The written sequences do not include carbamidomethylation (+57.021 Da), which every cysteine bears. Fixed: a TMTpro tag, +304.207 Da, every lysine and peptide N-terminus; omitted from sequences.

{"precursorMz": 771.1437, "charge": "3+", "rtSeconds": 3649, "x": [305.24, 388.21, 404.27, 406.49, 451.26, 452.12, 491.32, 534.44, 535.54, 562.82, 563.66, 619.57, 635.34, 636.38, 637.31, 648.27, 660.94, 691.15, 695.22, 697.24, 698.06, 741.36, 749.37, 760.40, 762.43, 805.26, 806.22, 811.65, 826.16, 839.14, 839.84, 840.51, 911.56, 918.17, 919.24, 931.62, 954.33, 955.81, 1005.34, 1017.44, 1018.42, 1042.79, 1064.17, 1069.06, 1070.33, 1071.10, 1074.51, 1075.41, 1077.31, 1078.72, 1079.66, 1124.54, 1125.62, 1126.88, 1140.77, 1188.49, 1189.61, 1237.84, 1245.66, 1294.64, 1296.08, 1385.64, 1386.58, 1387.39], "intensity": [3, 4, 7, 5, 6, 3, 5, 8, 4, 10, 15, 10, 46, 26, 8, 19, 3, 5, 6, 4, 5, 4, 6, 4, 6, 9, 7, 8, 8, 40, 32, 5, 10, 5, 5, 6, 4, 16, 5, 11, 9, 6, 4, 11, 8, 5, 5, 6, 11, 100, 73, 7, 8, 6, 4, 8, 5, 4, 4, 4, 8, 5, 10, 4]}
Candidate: VSAENIVGIGKPSK 0.99
Modified residues: only the fixed ones
Formula: C85[13C]21H182N20[15N]6O29
Theoretical neutral mass: 2310.4093 Da
Explained intensity: 28%
Bond coverage: 8 of 13
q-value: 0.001
Taxon: Homo sapiens
Fragment matches: b1+ 404.27; y1+ 451.26; b2+ 491.32; y4++ or a3+ 534.44; y5++ 562.82; y6++ 619.57; y3+ 635.34; y7++ 648.27; b5+ 805.26; b11++ 839.14; b7+ 1017.44; b7+ isotope 1018.42; b8+ 1074.51; y5+ 1124.54; y6+ 1237.84; y7+ 1294.64

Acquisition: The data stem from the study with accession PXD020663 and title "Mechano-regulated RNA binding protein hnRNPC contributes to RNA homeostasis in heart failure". This one is from Homo sapiens. Cleaved with trypsin. Precursors were fragmented using CID; instrument: Orbitrap Fusion Lumos. Fragment m/z values are accurate only to about 0.5.